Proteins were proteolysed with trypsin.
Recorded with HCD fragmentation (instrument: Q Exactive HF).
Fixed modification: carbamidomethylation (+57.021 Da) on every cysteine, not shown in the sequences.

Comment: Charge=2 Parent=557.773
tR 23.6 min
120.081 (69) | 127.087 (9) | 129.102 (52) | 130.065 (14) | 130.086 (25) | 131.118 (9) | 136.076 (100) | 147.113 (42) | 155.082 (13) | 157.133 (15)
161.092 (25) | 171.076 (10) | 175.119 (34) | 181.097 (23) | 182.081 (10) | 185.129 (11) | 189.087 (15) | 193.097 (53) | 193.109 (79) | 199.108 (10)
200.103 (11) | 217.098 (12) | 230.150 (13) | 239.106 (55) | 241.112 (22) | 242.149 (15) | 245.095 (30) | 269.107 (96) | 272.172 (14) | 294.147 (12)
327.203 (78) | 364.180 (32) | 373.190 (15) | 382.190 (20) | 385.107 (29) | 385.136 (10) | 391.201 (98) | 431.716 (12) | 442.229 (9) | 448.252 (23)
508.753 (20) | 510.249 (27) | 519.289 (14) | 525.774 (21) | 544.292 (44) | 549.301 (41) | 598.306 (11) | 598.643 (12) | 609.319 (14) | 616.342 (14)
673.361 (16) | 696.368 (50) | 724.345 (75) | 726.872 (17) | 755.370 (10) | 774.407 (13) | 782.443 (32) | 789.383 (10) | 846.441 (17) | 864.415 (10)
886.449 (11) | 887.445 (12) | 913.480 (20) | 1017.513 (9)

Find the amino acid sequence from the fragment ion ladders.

With a charge of 2+, the precursor at m/z 557.773 amounts to 1113.531 Da as a neutral molecule.

y-ion ladder, read starting at the C-terminus, from H2O plus a proton (19.018):
y1 147.113: +128.095 = K
y2 294.147: +147.034 = M(+15.99)
y3 391.201: +97.054 = P
y 846.441: +455.240 = unidentified residues
Remaining mass between the last y ion and MH+: 268.10 = a gap consistent with H + M

b series from the N-terminal end, starting value H+ (1.007):
b2 269.107: +268.100 = a gap consistent with H + M
b3 382.190: +113.083 = L/I
b4 510.249: +128.059 = Q
b5 609.319: +99.070 = V
b6 724.345: +115.026 = D
Remainder from the last b ion to MH+ minus water: 372.18 = unidentified residues

Reading, N- to C-terminus: (268.100 Da)LQVDPM[Oxidation]K (unresolved stretches are given as masses). L = Leu or Ile.

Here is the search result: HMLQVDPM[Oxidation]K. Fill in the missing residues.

- HM: calculated 268.099, observed 268.100
Total: 1113.531 Da calculated, 1113.531 Da from the precursor.

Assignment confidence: 99%
Marked peaks: 129.102: y1-H2O, 130.086: y1-NH3, 147.113: y1, 230.150: y2-CH4SO, 241.112: a2, 269.107: b2, 294.147: y2, 327.203: y3-CH4SO, 364.180: b3-H2O, 373.190: y3-H2O, 382.190: b3, 391.201: y3, 442.229: y4-CH4SO, 510.249: b4, 525.774: precursor-CH4SO++, 609.319: b5, 724.345: b6, 782.443: y7-CH4SO, 846.441: y7, 913.480: y8-CH4SO